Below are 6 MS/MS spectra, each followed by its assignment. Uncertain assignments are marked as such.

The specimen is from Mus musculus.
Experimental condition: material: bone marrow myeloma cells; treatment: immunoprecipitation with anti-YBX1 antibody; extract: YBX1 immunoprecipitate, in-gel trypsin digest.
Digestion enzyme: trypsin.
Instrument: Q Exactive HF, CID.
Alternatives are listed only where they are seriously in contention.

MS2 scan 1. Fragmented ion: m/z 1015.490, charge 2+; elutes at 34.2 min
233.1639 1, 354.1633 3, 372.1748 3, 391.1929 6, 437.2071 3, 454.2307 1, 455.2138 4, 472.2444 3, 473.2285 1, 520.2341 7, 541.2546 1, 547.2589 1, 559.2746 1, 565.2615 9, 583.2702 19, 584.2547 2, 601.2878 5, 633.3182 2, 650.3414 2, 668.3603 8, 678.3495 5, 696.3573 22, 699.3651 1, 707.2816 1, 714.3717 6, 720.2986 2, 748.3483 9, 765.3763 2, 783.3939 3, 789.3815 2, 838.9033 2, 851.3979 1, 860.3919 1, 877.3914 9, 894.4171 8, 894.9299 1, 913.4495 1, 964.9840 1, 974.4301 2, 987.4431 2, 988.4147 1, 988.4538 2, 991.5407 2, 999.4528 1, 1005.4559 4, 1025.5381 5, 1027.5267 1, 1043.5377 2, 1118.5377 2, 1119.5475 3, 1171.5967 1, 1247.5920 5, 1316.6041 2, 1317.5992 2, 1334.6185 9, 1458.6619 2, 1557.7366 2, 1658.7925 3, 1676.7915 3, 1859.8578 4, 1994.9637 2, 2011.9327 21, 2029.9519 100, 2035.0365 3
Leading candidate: [Glu->pyro-Glu]-ELETQISELQEDLESER - 0.70
Annotation:
  391.1929 y3+
  520.2341 y4+
  633.3182 y5+
  748.3483 y6+
  877.3914 y7+
  1005.4559 y8+
  1118.5377 y9+
  1247.5920 y10+
  1334.6185 y11+
  1676.7915 y14+
  838.9033 y14++
  354.1633 b3+
  455.2138 b4+
  583.2702 b5+
  696.3573 b6+
  783.3939 b7+
  987.4431 y8-H2O+
  988.4147 y8-NH3+
  1316.6041 y11-H2O+
  1317.5992 y11-NH3+
  1557.7366 y13-H2O+
  1658.7925 y14-H2O+
  437.2071 b4-H2O+
  565.2615 b5-H2O+
  678.3495 b6-H2O+
  765.3763 b7-H2O+
  894.4171 b8-H2O+
  668.3603 a6+
  2029.9519 parent+
  472.2444 internal LETQ
  988.4538 y8-H2O+ M+1
  1119.5475 y9+ M+1

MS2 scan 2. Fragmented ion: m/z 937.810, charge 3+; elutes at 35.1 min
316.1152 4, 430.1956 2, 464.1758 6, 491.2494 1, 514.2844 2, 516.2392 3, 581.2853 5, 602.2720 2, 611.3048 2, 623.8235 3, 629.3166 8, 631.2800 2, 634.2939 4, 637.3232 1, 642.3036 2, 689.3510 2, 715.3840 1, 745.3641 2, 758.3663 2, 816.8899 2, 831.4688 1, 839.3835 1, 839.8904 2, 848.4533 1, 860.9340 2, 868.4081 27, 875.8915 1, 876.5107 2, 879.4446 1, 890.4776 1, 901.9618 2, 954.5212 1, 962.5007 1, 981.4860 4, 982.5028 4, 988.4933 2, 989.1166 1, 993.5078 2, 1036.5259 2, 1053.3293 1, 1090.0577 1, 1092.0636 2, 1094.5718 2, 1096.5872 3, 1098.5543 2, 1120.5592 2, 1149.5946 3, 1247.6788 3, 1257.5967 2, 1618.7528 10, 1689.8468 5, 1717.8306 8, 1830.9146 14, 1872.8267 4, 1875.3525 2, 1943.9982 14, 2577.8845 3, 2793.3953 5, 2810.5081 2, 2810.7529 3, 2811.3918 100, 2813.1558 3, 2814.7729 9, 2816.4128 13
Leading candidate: [Carbamyl]-MEIVDHALHALTDEVIIPHSGWER - 0.35
Annotation:
  634.2939 y5+
  868.4081 y7+
  981.4860 y8+
  491.2494 y8++
  1094.5718 y9+
  516.2392 b4+
  631.2800 b5+
  839.3835 b7+
  637.3232 b11++
  745.3641 b13++
  1618.7528 b14+
  1717.8306 b15+
  1830.9146 b16+
  1943.9982 b17+
  2811.3918 parent+

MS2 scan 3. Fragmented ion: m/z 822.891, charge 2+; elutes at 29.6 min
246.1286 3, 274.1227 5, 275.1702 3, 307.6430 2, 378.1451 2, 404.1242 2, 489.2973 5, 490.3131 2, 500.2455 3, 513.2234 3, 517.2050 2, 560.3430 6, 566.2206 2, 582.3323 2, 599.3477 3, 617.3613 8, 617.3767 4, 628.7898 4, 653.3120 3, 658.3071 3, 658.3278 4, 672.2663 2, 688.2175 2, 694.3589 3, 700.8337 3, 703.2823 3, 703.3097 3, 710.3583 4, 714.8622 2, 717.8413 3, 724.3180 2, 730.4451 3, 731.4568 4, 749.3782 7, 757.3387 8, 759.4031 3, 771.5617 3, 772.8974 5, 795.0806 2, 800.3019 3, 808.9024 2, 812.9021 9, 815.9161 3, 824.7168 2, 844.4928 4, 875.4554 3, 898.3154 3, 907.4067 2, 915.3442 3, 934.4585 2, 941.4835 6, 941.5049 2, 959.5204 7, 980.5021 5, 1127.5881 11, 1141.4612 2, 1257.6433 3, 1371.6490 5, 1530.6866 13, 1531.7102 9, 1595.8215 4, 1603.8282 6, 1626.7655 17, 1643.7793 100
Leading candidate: IC[Carbamidomethyl]DQ[Ammonia-loss]WDNLGALTQK - 0.60; IC[Carbamidomethyl]DQWDN[Ammonia-loss]LGALTQK - 0.05
These differ only in where the modification sits.
Annotation for the leading candidate:
  275.1702 y2+
  489.2973 y4+
  560.3430 y5+
  617.3613 y6+
  730.4451 y7+
  844.4928 y8+
  959.5204 y9+
  1371.6490 y12+
  1531.7102 y13+
  274.1227 b2+
  915.3442 b7+
  599.3477 y6-H2O+
  941.5049 y9-H2O+
  1127.5881 y10-H2O+
  757.3387 y13-H2O++
  898.3154 b7-NH3+
  246.1286 a2+

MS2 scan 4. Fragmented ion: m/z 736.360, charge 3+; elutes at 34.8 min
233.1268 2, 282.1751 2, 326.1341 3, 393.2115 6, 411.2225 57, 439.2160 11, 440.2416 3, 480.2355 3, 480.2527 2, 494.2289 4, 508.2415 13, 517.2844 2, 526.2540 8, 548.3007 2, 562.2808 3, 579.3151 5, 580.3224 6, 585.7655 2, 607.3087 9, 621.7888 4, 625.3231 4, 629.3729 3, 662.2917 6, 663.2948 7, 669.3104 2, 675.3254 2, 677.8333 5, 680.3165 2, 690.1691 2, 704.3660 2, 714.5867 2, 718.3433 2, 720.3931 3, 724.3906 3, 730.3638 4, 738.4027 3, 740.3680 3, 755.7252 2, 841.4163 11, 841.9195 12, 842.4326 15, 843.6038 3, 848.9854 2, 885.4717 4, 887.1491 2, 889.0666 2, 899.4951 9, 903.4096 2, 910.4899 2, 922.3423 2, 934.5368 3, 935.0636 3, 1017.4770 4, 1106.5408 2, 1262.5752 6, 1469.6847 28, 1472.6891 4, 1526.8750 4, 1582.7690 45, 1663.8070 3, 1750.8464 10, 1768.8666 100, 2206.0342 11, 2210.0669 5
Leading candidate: LD[Dehydrated]DLSVLDLSHNQLTEC[Carbamidomethyl]PR - 0.20; LDD[Dehydrated]LSVLDLSHNQLTEC[Carbamidomethyl]PR - 0.20
These differ only in where the modification sits.
Annotation for the leading candidate:
  662.2917 y5+
  1017.4770 y8+
  677.8333 y11++
  1469.6847 y12+
  1582.7690 y13+
  841.4163 y14++
  1768.8666 y15+
  326.1341 b3+
  439.2160 b4+
  526.2540 b5+
  625.3231 b6+
  738.4027 b7+
  669.3104 y11-NH3++
  1663.8070 y14-H2O+
  1750.8464 y15-H2O+
  508.2415 b5-H2O+
  607.3087 b6-H2O+
  720.3931 b7-H2O+
  411.2225 a4+
  730.3638 parent-H2O+++
  841.9195 y14++ M+1

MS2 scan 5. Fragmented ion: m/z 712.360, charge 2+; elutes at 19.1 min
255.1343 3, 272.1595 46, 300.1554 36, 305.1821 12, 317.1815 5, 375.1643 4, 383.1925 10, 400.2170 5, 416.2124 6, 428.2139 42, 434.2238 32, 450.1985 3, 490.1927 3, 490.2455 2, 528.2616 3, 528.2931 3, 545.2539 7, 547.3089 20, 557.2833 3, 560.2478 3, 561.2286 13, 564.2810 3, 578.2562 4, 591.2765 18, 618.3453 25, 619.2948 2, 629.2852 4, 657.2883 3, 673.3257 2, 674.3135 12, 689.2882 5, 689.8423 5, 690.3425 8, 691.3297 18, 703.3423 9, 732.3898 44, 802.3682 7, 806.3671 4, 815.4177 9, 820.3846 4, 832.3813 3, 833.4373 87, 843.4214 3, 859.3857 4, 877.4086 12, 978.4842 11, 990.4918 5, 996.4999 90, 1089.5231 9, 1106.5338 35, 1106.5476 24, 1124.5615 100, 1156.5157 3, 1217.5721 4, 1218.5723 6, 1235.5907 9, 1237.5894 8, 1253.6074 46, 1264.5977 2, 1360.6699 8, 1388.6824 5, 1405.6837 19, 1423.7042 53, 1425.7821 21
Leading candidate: [Carbamidomethyl]-LEQYTNAIEGTK - 0.85
Mods: carbamidomethylation on the N-terminus; Theoretical neutral mass: 1422.6991 Da; Bond coverage: 9 of 11; Taxon: Mus musculus
Annotation:
  305.1821 y3+
  434.2238 y4+
  547.3089 y5+
  618.3453 y6+
  732.3898 y7+
  833.4373 y8+
  996.4999 y9+
  1124.5615 y10+
  1253.6074 y11+
  300.1554 b2+
  428.2139 b3+
  591.2765 b4+
  806.3671 b6+
  877.4086 b7+
  990.4918 b8+
  416.2124 y4-H2O+
  978.4842 y9-H2O+
  490.2455 y9-NH3++
  1106.5476 y10-H2O+
  1235.5907 y11-H2O+
  674.3135 b5-H2O+
  272.1595 a2+
  400.2170 a3+
  1423.7042 parent+
  450.1985 internal YTNA

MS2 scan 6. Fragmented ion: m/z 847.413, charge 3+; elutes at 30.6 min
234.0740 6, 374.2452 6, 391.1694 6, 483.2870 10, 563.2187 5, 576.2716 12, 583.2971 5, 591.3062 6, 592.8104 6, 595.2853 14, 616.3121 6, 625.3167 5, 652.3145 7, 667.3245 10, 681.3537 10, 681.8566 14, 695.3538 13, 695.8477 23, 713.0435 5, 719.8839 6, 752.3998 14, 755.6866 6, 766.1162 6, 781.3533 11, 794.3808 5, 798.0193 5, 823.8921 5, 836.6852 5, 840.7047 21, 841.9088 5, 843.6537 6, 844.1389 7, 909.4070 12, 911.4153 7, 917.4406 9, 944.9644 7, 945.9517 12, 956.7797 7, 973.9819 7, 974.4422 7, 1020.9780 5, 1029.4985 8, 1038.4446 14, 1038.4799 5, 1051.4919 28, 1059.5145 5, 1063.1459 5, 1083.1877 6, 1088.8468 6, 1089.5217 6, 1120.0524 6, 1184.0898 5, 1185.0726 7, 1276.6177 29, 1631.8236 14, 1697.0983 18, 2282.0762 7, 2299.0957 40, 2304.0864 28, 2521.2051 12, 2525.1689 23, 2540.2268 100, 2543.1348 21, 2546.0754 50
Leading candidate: LQQLFNHTM[Oxidation]FILEQE[Carbamidomethyl]EYQR - 0.30; LQQLFNHTM[Oxidation]FILEQEE[Carbamidomethyl]YQR - 0.10
These differ only in where the modification sits.
Annotation for the leading candidate:
  595.2853 y4+
  781.3533 y5+
  909.4070 y6+
  1038.4446 y7+
  576.2716 y8++
  2299.0957 y17+
  483.2870 b4+
  1276.6177 b10+
  695.3538 b11++
  1631.8236 b13+
  2282.0762 y17-NH3+
  1029.4985 b16-NH3++
  2540.2268 parent+
  374.2452 internal FIL